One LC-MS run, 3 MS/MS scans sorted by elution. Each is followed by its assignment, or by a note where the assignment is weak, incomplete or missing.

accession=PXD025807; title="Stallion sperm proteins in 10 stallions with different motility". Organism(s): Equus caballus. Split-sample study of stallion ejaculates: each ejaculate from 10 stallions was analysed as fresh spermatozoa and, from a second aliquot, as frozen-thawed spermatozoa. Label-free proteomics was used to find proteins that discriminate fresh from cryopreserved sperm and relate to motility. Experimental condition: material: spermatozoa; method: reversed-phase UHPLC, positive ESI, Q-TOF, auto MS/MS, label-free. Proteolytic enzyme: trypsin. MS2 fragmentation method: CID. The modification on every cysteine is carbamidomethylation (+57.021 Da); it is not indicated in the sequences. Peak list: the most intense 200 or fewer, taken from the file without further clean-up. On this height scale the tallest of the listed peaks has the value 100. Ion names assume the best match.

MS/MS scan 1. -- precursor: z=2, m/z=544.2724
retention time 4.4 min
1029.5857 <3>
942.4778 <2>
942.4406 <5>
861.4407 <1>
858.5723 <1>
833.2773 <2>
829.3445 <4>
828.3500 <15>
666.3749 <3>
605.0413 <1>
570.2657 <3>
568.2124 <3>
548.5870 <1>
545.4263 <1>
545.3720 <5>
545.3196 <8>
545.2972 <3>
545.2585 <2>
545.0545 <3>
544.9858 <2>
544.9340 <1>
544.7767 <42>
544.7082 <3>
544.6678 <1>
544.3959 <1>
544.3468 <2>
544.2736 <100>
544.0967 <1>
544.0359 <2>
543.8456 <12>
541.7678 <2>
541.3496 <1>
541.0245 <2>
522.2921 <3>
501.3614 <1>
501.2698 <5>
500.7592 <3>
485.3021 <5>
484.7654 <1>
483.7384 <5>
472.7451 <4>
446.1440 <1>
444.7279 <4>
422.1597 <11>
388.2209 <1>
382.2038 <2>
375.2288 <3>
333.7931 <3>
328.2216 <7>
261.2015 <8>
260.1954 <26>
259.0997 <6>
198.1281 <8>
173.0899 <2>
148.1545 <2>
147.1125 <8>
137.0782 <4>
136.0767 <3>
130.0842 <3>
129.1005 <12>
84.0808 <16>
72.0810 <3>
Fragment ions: 84.0808 is imm(K-NH3); 129.1005 is y1-H2O+; 130.0842 is y1-NH3+; 136.0767 is imm(Y); 147.1125 is y1+; 259.0997 is b3+; 260.1954 is y2+; 261.2015 is y2+ isotope; 375.2288 is y3+; 422.1597 is b4+; 485.3021 is y4-H2O+; 500.7592 is y8++; 544.2736 is prec++; 568.2124 is b5-NH3+; 666.3749 is y5+; 828.3500 is b7+
Plausible peptides:
1. SGNYYKDIK - almost certain, 99%
Modifications: none
Elemental formula: C49H74N12O16
Bonds covered: 6 of 8
Protein match: Equatorin (A0A9L0TDE5)

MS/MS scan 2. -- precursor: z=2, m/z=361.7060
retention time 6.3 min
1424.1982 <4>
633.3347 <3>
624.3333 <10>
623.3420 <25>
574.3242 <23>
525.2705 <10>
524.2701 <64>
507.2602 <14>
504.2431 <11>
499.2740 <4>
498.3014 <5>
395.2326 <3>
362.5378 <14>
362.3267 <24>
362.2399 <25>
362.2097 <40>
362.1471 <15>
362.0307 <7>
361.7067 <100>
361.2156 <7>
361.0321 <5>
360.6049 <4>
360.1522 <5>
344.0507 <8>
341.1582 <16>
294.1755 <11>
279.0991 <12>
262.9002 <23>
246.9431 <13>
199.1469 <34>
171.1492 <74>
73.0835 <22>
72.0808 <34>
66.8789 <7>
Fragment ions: 72.0808 is imm(V); 171.1492 is a2+; 199.1469 is b2+; 361.7067 is prec++; 362.2097 is prec++ isotope; 524.2701 is y5+; 525.2705 is y5+ isotope; 623.3420 is y6+
Plausible peptides:
1. VVSTGIF - more likely than not, 75%
2. something else - less likely, 25%

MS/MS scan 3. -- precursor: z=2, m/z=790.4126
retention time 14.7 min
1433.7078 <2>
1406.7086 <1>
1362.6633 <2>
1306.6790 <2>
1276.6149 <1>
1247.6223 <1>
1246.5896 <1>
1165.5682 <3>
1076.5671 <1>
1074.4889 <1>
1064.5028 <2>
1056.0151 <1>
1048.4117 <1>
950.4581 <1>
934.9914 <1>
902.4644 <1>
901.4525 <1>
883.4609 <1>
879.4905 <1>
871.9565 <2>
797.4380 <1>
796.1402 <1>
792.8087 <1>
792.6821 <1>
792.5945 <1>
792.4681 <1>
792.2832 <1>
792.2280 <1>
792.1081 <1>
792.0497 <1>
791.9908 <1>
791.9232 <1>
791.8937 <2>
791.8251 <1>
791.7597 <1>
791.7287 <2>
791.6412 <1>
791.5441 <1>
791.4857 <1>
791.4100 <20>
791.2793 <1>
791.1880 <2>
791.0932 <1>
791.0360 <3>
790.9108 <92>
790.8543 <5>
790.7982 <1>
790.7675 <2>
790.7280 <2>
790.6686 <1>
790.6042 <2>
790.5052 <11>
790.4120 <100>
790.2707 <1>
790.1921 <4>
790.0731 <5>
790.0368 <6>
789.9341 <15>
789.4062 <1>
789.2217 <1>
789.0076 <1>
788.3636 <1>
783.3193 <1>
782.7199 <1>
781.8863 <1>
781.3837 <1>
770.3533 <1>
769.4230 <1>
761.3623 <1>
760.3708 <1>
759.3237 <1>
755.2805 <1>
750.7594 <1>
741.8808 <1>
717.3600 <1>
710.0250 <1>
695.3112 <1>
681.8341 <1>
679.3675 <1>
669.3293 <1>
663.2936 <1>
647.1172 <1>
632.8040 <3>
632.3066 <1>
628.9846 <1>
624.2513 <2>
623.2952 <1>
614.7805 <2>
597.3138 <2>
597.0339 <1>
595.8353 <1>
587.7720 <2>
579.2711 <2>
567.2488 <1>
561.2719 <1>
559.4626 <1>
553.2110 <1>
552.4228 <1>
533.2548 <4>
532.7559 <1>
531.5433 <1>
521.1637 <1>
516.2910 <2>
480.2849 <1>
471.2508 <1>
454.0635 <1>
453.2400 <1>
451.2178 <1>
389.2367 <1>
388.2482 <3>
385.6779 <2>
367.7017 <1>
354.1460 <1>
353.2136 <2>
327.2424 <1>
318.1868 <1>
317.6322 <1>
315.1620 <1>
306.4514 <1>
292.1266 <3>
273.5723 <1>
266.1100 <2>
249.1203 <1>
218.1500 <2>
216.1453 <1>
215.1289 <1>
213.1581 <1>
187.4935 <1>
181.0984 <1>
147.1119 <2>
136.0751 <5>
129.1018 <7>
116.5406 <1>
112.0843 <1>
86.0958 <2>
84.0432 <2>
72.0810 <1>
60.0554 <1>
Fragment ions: 72.0810 is imm(V); 84.0432 is imm(Q-NH3); 86.0958 is imm(L/I); 129.1018 is y1-H2O+; 136.0751 is imm(Y); 147.1119 is y1+; 218.1500 is y2+; 385.6779 is b8-H2O++; 388.2482 is y4+; 451.2178 is b9++; 532.7559 is b10++; 587.7720 is b11-H2O++; 623.2952 is b12-H2O++; 632.3066 is b12++; 679.3675 is y6+; 681.8341 is b13++; 717.3600 is b14++; 760.3708 is a8+; 770.3533 is b8-H2O+; 781.8863 is prec-NH3++; 788.3636 is b8+; 790.4120 is prec++; 792.4681 is y7+; 879.4905 is y8+; 901.4525 is b9+; 1064.5028 is b10+; 1076.5671 is y10-H2O+; 1246.5896 is b12-NH3+; 1362.6633 is b13+; 1406.7086 is y14-NH3+; 1433.7078 is b14+
Plausible peptides:
1. RGSNATNSLYQAVAK - almost certain, 99%
Modifications: none
Elemental formula: C66H110N22O23
Bonds covered: 8 of 14